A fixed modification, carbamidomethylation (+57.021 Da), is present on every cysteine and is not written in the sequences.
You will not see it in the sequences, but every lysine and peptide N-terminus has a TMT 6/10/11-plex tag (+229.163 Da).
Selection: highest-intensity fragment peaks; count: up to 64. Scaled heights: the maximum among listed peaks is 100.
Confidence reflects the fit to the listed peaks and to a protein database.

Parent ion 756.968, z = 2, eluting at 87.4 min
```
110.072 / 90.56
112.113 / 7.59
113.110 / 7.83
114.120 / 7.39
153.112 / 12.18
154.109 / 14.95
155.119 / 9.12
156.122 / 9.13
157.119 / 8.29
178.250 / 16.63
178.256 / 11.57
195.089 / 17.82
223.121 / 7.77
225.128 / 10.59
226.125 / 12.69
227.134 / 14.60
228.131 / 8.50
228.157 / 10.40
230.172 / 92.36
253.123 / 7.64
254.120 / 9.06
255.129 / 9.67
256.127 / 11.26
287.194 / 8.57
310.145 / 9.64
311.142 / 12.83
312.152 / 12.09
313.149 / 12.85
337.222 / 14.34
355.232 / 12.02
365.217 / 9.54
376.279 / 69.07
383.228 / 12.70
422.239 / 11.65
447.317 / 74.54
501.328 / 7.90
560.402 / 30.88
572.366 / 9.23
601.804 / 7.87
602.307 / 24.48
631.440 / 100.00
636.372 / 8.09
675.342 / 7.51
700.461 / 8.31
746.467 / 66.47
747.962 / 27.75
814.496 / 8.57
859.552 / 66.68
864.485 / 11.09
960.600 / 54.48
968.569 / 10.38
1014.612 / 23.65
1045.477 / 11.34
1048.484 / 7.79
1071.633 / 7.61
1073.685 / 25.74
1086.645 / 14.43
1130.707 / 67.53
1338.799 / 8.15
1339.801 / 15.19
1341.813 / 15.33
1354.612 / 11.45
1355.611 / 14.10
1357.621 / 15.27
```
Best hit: H[+15.9949]GLTIDALAK (0.90)
Modifications: oxidation on H1
Molecular formula: C62[13C]8H119N15[15N]2O19
Theoretical neutral mass: 1511.9077 Da
Intensity explained: 61%
Bond coverage: 9 of 9
Precursor neutral mass: 1511.921 Da
Annotation: 110.07: imm H, 230.17: cleaved tag, 355.23: a1, 376.28: y1, 383.23: b1, 422.24: b2-H2O, 447.32: y2, 560.40: y3, 631.44: y4, 636.37: b4-H2O, 746.47: y5, 747.96: parent-H2O++, 859.55: y6, 864.49: b6-H2O, 960.60: y7, 1073.69: y8, 1130.71: y9

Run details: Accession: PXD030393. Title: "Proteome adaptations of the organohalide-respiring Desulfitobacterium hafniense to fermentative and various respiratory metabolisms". The sample comes from Desulfitobacterium hafniense DCB-2. Experimental condition: strain: DCB-2; material: cells; extract: OFF-Gel peptide fraction; fraction: 05. The protease here was trypsin. For these measurements the instrument was Orbitrap Fusion Lumos and fragmentation was done by HCD.